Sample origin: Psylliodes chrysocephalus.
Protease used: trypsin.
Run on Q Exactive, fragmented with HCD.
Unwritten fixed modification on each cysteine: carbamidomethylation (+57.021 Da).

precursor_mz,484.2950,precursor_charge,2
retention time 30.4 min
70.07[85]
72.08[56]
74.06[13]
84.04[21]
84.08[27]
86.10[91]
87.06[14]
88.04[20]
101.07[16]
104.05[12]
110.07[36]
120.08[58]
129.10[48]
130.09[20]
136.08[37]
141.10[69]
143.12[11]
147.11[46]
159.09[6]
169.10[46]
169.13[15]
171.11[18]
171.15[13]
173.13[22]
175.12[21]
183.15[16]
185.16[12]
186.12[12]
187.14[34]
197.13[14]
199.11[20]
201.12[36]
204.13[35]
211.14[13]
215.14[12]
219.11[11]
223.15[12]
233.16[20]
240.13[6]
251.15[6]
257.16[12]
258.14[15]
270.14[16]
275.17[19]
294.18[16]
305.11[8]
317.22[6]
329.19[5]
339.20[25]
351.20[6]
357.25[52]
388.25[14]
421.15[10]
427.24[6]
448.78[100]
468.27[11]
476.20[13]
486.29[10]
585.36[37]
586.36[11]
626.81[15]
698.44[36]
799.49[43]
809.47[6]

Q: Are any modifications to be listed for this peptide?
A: The answer is no.

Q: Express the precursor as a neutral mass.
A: 966.575 Da. Working: subtract the proton mass 1.00728 from the m/z, then multiply by 2.

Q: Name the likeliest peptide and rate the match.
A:
  APTIVEPLK (confidence 0.99)

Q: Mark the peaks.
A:
70.07  imm. P
72.08  imm. V
74.06  imm. T
84.04  imm. E-H2O
84.08  imm. K-NH3
86.10  imm. L/I
129.10  y1-H2O+
130.09  y1-NH3+
141.10  a2+
147.11  y1+
169.10  b2+
171.11  PT-CO internal
183.15  PL-CO internal
187.14  TI-CO internal
197.13  TI-H2O internal
199.11  PT internal
211.14  PL internal
215.14  TI internal
270.14  b3+
357.25  y3+
448.78  y8++
486.29  y4+
585.36  y5+
698.44  y6+
799.49  y7+

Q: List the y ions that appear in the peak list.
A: y1, y3, y4, y5, y6, y7 and y8.